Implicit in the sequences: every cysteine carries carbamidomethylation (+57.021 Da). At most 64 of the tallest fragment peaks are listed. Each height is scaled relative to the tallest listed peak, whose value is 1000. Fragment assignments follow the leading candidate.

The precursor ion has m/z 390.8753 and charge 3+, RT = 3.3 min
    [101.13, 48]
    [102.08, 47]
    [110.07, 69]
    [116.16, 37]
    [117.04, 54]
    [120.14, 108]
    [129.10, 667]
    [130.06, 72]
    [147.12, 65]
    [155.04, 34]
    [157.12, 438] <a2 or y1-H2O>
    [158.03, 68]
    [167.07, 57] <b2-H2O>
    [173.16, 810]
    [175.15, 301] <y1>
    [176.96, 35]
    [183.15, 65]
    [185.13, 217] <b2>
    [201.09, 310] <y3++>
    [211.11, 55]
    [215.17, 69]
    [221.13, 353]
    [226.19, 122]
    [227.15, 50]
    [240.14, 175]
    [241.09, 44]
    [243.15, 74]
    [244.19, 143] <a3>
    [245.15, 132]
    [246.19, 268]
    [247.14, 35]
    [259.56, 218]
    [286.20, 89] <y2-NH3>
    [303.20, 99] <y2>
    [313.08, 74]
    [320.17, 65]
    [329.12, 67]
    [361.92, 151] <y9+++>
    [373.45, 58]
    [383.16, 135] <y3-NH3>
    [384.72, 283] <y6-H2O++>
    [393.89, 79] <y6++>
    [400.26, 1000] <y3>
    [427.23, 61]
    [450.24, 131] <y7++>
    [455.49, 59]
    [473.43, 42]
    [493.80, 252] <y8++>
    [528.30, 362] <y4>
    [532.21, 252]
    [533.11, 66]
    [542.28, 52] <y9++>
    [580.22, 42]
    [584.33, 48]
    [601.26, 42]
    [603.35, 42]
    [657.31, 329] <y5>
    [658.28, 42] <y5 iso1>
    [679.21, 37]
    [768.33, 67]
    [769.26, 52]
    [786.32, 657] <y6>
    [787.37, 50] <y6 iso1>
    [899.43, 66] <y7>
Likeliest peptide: SPSIEEKPQR
Posterior probability: 99%
Mods: none
Elemental formula: C49H83N15O18
Error: +0.0 ppm
Explained intensity: 52%
Cleavages seen: 9 of 9
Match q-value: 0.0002
Precursor neutral mass: 1169.604 Da

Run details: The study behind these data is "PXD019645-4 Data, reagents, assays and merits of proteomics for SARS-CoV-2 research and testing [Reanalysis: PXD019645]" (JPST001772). Digest: trypsin. Source instrument: Orbitrap Fusion Lumos. MS2 resolution: low (0.5 m/z tolerance).